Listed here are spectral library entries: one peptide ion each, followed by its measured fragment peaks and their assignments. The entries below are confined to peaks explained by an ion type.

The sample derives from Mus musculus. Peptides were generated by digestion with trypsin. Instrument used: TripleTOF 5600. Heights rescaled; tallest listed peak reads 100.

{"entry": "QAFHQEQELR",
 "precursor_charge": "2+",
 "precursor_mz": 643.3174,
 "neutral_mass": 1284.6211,
 "mz": [110.070, 112.086, 288.201, 329.162, 347.167, 386.163, 400.212, 467.199, 470.236, 484.221, 545.302, 594.267, 595.261, 657.320, 724.308, 784.392, 785.369, 802.419, 852.353, 922.427, 939.461, 980.417, 981.401, 1069.527, 1086.514, 1157.575],
 "intensity": [67, 22, 100, 24, 29, 19, 16, 40, 48, 39, 57, 16, 34, 16, 24, 38, 48, 95, 19, 19, 67, 10, 34, 14, 48, 29],
 "label": ["immonium H", "immonium R-NH3", "y2", "b3-H2O", "b3", "internal QEQ", "y3-NH3", "b4-NH3", "y7++", "b4", "y4", "b5-H2O", "b5-NH3", "y5-NH3", "b6-NH3", "y6-H2O", "y6-NH3", "y6", "b7-NH3", "y7-NH3", "y7", "b8-H2O", "b8-NH3", "y8-NH3", "y8", "y9"]}
Confidence in the match: 0.99